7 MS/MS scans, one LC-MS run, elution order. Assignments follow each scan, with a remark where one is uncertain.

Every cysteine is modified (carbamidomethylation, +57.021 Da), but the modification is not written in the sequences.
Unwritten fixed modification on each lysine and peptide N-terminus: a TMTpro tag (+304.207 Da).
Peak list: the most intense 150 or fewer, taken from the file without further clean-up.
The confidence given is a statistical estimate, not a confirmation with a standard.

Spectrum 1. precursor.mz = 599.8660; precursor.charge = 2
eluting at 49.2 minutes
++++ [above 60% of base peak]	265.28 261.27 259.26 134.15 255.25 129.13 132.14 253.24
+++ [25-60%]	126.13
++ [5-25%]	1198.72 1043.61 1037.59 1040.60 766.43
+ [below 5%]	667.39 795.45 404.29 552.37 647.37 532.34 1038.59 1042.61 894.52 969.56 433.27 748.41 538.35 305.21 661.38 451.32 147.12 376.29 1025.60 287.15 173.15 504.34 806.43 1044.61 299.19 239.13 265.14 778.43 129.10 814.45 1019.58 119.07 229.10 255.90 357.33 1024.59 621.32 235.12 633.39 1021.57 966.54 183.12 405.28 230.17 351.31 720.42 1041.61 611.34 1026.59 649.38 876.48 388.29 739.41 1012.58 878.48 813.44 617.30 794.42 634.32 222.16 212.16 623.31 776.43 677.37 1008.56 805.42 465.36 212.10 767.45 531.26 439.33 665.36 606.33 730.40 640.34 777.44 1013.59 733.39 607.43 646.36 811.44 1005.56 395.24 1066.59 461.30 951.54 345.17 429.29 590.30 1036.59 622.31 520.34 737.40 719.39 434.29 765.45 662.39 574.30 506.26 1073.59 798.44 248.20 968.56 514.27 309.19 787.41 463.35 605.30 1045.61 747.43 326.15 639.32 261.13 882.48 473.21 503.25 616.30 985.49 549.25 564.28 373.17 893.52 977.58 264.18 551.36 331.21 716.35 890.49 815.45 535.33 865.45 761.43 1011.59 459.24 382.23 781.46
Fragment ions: 538.35 -> y4, 667.39 -> y5, 433.27 -> b2, 532.34 -> b3, 661.38 -> b4, 798.44 -> b5, 520.34 -> y4-H2O, 649.38 -> y5-H2O, 893.52 -> b6-H2O, 405.28 -> a2, 504.34 -> a3, 633.39 -> a4, 1198.72 -> precursor, 305.21 -> intact tag, 126.13 -> reporter ion, 129.13 -> reporter ion, 132.14 -> reporter ion, 134.15 -> reporter ion, 662.39 -> b4 13C
Assignment: GAVEHLIR, probability 40%
Precursor neutral mass: 1197.717 Da

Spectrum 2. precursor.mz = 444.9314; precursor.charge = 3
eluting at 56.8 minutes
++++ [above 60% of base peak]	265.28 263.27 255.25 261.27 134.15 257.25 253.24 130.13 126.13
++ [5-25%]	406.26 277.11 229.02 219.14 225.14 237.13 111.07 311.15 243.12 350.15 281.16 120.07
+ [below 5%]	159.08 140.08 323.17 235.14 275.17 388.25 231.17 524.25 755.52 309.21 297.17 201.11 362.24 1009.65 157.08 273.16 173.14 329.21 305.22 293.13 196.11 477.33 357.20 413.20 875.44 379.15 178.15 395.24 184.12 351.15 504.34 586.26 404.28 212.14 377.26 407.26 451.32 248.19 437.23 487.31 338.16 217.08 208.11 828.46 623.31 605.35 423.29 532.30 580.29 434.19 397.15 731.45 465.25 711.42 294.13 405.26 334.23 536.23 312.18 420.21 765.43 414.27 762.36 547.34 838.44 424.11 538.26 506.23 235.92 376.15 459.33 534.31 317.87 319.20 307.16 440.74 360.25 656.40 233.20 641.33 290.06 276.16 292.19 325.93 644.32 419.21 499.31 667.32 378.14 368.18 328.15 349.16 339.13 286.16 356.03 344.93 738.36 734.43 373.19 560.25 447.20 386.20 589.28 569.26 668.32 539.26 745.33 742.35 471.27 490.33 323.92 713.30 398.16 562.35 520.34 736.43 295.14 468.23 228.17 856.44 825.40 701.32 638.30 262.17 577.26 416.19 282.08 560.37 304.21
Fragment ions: none made
Assignment: unidentified
Precursor neutral mass: 1331.772 Da

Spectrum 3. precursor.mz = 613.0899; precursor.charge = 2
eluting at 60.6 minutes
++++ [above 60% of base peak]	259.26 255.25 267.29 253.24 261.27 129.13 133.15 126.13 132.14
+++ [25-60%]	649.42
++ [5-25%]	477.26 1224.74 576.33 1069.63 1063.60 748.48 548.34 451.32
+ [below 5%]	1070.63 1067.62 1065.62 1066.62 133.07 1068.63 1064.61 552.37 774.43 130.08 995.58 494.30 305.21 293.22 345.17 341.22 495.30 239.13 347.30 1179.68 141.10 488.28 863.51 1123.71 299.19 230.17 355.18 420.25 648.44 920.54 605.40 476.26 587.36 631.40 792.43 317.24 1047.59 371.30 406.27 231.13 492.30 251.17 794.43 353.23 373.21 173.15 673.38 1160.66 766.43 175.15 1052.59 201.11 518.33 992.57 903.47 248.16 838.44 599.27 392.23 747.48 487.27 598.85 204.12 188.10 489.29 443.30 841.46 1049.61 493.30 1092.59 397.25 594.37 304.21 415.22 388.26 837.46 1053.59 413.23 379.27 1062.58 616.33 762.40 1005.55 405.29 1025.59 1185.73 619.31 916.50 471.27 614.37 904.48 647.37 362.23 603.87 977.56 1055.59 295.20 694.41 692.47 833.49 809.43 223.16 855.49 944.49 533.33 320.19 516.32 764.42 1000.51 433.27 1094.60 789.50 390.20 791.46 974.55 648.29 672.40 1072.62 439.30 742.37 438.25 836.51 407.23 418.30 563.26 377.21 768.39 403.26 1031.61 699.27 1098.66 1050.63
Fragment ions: none made
Assignment: none found
Precursor neutral mass: 1224.165 Da

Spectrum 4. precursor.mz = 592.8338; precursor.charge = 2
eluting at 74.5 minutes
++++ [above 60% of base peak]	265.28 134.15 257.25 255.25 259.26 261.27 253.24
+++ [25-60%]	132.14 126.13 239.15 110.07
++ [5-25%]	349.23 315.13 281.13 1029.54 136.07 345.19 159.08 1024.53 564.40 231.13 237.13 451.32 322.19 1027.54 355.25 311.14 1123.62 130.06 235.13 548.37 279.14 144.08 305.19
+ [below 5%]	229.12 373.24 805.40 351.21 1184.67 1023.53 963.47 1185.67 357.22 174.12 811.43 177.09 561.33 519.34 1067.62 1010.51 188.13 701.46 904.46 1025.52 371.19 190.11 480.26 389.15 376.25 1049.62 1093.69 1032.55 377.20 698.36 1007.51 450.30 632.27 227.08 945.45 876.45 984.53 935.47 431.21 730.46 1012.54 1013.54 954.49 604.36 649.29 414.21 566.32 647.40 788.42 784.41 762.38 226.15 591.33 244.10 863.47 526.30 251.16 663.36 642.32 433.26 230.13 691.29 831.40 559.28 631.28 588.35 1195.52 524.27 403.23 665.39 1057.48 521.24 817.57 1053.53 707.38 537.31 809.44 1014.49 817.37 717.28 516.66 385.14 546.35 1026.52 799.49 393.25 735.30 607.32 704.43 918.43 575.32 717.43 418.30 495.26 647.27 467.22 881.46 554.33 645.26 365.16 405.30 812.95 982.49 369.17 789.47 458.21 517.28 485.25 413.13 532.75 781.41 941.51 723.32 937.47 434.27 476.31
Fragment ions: none made
Assignment: not identified
Precursor neutral mass: 1183.653 Da

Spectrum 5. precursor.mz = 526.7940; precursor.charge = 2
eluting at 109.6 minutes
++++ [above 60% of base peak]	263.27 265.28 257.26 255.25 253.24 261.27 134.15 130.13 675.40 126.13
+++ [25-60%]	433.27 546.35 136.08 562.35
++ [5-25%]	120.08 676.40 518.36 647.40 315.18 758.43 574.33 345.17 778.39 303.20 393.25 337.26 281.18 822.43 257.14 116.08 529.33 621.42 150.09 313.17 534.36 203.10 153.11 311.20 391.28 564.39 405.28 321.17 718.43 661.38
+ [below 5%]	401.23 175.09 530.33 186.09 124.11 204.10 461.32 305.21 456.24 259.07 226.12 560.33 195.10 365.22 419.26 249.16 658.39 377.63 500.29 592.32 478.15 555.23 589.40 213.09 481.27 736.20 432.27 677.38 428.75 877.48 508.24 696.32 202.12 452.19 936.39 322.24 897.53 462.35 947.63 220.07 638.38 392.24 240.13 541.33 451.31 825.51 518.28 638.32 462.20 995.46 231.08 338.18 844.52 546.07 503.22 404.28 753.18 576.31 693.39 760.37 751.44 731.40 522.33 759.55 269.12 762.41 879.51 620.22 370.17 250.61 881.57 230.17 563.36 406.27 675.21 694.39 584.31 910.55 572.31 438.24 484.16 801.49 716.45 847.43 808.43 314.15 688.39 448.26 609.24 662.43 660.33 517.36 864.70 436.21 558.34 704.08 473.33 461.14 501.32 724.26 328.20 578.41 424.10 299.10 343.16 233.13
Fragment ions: none made
Assignment: not identified
Precursor neutral mass: 1051.573 Da

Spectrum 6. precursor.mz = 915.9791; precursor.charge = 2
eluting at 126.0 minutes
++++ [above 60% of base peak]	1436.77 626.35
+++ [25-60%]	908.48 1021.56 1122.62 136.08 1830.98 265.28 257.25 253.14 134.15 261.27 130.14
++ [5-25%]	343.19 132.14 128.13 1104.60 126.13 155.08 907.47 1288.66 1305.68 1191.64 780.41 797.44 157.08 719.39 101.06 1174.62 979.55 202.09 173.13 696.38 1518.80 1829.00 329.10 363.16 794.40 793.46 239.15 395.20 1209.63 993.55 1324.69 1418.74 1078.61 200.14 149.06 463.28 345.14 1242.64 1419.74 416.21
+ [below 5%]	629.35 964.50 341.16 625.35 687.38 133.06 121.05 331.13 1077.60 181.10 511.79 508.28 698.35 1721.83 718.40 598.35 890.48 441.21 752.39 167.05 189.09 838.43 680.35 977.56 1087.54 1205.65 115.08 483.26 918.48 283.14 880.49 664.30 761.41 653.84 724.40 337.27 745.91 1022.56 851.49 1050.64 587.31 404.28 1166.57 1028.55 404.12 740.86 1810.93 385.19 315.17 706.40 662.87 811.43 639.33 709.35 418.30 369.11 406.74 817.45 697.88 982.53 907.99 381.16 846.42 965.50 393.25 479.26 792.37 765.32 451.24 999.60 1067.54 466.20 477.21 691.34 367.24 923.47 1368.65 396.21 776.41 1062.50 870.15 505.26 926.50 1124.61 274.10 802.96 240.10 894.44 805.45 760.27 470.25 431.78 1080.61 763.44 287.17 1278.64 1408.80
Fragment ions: none made
Assignment: none found
Precursor neutral mass: 1829.944 Da

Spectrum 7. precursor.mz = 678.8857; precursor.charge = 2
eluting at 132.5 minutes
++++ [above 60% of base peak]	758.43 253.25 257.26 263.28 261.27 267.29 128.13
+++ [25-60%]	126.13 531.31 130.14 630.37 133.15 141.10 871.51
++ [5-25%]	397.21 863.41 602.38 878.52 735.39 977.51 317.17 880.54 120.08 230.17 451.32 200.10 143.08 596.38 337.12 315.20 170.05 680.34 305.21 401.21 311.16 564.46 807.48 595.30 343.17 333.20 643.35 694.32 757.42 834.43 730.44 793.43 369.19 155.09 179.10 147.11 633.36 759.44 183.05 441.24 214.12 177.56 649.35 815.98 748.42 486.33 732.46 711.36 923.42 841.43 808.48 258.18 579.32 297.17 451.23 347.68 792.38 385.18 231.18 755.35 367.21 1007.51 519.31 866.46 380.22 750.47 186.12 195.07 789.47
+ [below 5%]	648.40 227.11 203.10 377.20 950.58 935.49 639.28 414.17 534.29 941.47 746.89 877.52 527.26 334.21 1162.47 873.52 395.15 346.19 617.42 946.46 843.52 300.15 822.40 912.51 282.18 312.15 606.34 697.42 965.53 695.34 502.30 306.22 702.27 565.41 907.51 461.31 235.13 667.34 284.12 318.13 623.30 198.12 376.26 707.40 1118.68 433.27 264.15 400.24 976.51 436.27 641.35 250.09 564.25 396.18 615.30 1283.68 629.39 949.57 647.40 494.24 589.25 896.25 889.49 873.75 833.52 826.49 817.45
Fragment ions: none made
Assignment: unknown
Precursor neutral mass: 1355.757 Da

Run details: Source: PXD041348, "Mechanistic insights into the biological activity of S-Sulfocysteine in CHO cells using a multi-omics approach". Organism of origin: Cricetulus griseus. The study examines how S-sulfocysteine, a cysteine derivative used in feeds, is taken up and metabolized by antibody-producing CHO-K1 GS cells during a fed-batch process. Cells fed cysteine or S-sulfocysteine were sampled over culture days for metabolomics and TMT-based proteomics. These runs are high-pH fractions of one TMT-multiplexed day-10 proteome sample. Experimental condition: run type: fraction series; strain: CHO-K1 GS; material: cells; extract: tryptic peptides, high pH reversed-phase fraction; fraction: fraction 2. The protease used was trypsin. The peptides were measured on timsTOF Pro.